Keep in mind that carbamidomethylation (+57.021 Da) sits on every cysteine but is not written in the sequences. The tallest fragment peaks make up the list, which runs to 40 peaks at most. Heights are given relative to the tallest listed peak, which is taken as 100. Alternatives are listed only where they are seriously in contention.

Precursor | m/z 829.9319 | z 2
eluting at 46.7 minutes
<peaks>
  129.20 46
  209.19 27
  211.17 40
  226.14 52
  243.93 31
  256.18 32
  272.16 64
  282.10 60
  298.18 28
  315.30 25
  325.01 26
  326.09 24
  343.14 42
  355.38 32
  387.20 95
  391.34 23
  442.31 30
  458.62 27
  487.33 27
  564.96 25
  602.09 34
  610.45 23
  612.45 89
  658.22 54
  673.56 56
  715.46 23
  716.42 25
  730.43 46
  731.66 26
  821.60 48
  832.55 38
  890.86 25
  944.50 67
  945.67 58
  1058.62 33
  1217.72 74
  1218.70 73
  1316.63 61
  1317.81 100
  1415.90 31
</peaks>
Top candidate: DKVVCLLTGSQGEPR
Probability correct: 99%
Modifications: only the fixed ones
Chemical formula: C69H119N21O24S
Calculated mass: 1657.8458 Da
Mass error: +2.1 ppm
Share of listed intensity explained: 38%
Bond coverage: 8 of 14
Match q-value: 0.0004
Neutral mass: 1657.849 Da
Peak assignments:
272.16: y2
673.56: y6
730.43: y7
944.50: y9
1217.72: y11
1316.63: y12
1415.90: y13
243.93: b2
343.14: b3
442.31: b4
602.09: b5
715.46: b6
226.14: b2-H2O
325.01: b3-H2O
315.30: a3

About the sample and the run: The material is from Methylorubrum extorquens PA1. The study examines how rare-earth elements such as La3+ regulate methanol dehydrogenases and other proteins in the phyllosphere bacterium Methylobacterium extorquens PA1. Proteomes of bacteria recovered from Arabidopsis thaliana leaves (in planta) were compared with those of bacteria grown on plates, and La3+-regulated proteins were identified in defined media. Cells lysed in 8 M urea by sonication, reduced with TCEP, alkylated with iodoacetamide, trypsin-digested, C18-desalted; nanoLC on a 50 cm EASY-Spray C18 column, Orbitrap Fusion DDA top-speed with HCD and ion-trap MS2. Cleavage enzyme: trypsin. Fragment spectra were generated by HCD and measured on Orbitrap Fusion. Fragment m/z values are accurate only to about 0.5.